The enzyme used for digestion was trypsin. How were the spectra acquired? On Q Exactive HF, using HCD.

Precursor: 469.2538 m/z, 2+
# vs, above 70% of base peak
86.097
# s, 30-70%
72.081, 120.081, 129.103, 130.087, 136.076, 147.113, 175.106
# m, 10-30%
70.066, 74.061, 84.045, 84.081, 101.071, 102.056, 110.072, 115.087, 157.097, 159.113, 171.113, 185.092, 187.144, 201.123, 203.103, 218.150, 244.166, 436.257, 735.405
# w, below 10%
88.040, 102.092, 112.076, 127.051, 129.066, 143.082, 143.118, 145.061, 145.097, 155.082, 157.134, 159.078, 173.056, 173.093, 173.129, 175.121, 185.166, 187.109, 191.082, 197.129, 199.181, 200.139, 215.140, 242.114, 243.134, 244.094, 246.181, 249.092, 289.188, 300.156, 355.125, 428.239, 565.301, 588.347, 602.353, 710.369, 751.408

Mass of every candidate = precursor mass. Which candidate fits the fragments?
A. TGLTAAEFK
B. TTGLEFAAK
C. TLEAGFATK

B = TTGLEFAAK.

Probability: 99%
Fragment annotation:
immonium L/I	86.097
y1-NH3	130.087
y1	147.113
y1-H2O	129.103
immonium F	120.081
a2	175.106
immonium K-NH3	84.081
immonium E-H2O	84.045
a1	74.061
y2	218.150
y7	735.405
y2-NH3	201.123
b2	203.103
immonium E	102.056
y4	436.257
b2-H2O	185.092
int AA-CO	115.087
int GL	171.113
int TG	159.078
int GL-CO	143.118
y3	289.188
y5	565.301
int LE-CO	215.140
int LE	243.134
b3-H2O	242.114
int GLE	300.156
int AA	143.082
y2-H2O	200.139